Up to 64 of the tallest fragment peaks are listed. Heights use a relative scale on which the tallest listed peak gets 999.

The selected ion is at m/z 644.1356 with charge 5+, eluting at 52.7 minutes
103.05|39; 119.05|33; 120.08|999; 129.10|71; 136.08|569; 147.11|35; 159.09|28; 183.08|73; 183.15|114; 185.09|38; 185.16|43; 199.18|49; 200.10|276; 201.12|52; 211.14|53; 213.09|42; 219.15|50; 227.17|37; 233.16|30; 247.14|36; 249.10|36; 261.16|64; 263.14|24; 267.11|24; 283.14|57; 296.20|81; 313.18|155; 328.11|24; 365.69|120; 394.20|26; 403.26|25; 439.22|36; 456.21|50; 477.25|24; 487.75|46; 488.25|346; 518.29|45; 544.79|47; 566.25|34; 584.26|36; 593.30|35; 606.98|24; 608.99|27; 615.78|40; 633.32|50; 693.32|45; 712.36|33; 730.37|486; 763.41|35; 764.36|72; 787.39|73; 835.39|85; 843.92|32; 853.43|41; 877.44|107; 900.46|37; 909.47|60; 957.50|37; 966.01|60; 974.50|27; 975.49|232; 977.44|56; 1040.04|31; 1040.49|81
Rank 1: EHIGH[Carbamidomethyl]VWFTKDPSIILFVYFPDDKQK (25%); or EHIGHVWFTK[Carbamidomethyl]DPSIILFVYFPDDKQK (5%)
Positional isomers that this scan does not fully resolve.
Fragment ions (best match): 120.08 -> F immonium | 129.10 -> y1-H2O | 136.08 -> Y immonium | 147.11 -> y1 | 159.09 -> W immonium | 185.09 -> int(PS) | 199.18 -> int(II-CO) | 201.12 -> int(SI) | 213.09 -> int(DP) | 219.15 -> int(FV-CO) | 227.17 -> int(II) | 233.16 -> int(LF-CO) | 247.14 -> int(FV) | 249.10 -> b2-H2O | 261.16 -> int(LF) | 263.14 -> int(VY) | 267.11 -> b2 | 328.11 -> int(PDD) | 403.26 -> y3 | 439.22 -> y7++ | 456.21 -> int(PDDK) | 518.29 -> y4 | 584.26 -> int(PDDKQ) | 633.32 -> y5 | 843.92 -> b14-H2O++ | 877.44 -> y7 | 900.46 -> b22+++ | 909.47 -> b15++ | 957.50 -> b16-NH3++ | 966.01 -> b16++ | 1040.49 -> y8

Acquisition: Species: Equus caballus. Experimental condition: material: pregnant mare serum gonadotropin product; product: company A. Protease for the digest: trypsin. Acquisition was done on Q Exactive.